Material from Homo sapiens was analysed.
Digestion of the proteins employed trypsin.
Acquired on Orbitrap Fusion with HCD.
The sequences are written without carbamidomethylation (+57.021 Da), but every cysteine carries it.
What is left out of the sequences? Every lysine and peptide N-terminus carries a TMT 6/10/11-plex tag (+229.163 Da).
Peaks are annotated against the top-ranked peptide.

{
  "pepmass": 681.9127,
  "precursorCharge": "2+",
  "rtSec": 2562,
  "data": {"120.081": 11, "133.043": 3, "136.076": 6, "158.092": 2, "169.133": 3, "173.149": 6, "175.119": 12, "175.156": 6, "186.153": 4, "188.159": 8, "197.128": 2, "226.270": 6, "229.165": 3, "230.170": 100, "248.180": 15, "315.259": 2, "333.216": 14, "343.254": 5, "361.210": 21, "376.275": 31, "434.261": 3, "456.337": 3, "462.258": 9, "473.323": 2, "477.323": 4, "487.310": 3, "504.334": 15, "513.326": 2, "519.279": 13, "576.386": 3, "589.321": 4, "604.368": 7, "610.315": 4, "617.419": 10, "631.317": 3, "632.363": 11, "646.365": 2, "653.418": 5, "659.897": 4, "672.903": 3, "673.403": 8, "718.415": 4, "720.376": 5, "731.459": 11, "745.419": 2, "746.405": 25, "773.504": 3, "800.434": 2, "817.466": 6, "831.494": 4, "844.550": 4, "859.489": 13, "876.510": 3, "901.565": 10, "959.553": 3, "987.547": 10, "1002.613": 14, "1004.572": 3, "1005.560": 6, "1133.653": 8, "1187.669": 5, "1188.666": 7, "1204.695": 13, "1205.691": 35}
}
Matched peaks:
- 376.275: y1 +K
- 504.334: y2 +Q
- 617.419: y3 +L
- 731.459: y4 +N
- 844.550: y5 +L
- 901.565: y6 +G
- 1002.613: y7 +T
- 361.210: b1 +M
- 462.258: b2 +T
- 519.279: b3 +G
- 632.363: b4 +L
- 746.405: b5 +N
- 859.489: b6 +L
- 987.547: b7 +Q
- 487.310: y2-17
- 333.216: a1
- 434.261: a2
- 604.368: a4
- 718.415: a5
- 831.494: a6
- 959.553: a7
- 672.903: p-18^2
- 673.403: p-17^2
- 230.170: whole tag
Best candidate: MTGLNLQK [99%]
Modifications: only the fixed ones; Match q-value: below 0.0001; Protein match: Small ribosomal subunit protein mS22 (MRPS22, P82650); Species: Homo sapiens; Residues whose order the peaks leave open: none